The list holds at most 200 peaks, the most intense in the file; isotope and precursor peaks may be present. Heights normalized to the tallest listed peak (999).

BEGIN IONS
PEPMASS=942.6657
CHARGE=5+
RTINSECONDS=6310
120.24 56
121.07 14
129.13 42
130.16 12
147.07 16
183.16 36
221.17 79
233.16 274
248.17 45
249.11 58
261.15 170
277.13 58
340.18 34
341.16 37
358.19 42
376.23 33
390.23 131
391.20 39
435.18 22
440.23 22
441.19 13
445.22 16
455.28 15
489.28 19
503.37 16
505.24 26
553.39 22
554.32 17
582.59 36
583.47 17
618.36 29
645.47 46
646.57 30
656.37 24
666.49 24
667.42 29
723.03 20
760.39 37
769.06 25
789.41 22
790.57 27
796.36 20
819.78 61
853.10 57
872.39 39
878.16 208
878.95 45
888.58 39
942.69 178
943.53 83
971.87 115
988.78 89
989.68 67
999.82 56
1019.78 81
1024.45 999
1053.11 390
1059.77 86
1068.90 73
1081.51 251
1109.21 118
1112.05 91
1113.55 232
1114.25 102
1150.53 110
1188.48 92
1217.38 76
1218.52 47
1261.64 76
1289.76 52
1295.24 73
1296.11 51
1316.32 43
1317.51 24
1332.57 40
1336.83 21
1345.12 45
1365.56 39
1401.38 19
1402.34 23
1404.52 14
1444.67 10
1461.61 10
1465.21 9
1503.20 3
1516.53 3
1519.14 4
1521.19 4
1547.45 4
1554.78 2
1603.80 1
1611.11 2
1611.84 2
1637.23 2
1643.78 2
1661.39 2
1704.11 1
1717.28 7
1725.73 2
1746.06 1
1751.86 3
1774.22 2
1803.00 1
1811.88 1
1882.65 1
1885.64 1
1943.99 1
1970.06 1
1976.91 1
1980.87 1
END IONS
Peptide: LFELDPLTGEWHYKFSDTRPWDPLNDMIQFEKDGVIQTK - very high, 98%
Matched intensity: 27%
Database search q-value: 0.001
Observed mass: 4708.292 Da
Order not shown by the fragments: L1-F2, L4-D5, L7-D17, T18-P20, W21-D26, M27-E31, G34-I36, T38-K39
Fragment ions: 120.24 = imm(F), 129.13 = y1-H2O, 233.16 = a2, 248.17 = y2, 261.15 = b2, 376.23 = y3, 390.23 = b3, 391.20 = b3 13C, 618.36 = b5, 645.47 = y6, 760.39 = y7, 769.06 = y13++, 878.16 = y22+++, 888.58 = y8, 988.78 = y17++ or y25-NH3+++, 1081.51 = b18-H2O++, 1217.38 = b20++, 1316.32 = y22++, 1332.57 = y33+++

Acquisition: Organism of origin: Mus musculus. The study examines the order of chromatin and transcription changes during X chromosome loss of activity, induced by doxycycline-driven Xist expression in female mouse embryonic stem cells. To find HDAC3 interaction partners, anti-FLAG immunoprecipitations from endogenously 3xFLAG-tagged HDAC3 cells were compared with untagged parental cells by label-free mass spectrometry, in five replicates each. Sample details: strain: TX1072 female embryonic stem cell line or derived clone; material: embryonic stem cell nuclear extract; extract: anti-FLAG immunoprecipitation, on-bead digest. The proteins underwent trypsin digestion. Precursors were fragmented using HCD; instrument: Orbitrap Fusion. Low-resolution MS/MS; allow 0.5 m/z on fragment masses.